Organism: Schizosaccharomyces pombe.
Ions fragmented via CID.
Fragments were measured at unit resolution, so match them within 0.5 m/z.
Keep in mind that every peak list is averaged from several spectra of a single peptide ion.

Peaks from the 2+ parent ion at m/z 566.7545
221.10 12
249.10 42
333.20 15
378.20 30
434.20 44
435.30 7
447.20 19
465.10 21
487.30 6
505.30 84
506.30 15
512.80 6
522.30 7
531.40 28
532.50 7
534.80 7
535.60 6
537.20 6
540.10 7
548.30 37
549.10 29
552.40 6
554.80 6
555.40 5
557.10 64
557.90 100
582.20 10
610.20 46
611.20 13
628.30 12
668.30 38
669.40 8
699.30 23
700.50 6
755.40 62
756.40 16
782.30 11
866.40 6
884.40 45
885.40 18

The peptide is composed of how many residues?
Residue count: 10.

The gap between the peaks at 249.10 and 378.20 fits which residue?
A difference of 129.10 is observed; it matches glutamate (E), residue mass 129.04.

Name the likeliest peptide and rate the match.
Q(pyro)HESYATSAR
Estimated probability: 99%

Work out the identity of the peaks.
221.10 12 a2
249.10 42 b2
333.20 15 y3
378.20 30 b3
434.20 44 y4
435.30 7 y4 isotope
447.20 19 b4-18
465.10 21 b4
487.30 6 y5-18
505.30 84 y5
506.30 15 y5 isotope
512.80 6 ?
522.30 7 ?
531.40 28 ?
532.50 7 ?
534.80 7 ?
535.60 6 ?
537.20 6 ?
540.10 7 ?
548.30 37 ?
549.10 29 ?
552.40 6 ?
554.80 6 ?
555.40 5 ?
557.10 64 ?
557.90 100 precursor-18^2
582.20 10 ?
610.20 46 b5-18
611.20 13 ?
628.30 12 b5
668.30 38 y6
669.40 8 y6 isotope
699.30 23 b6
700.50 6 ?
755.40 62 y7
756.40 16 y7 isotope
782.30 11 b7-18
866.40 6 y8-18
884.40 45 y8
885.40 18 y8 isotope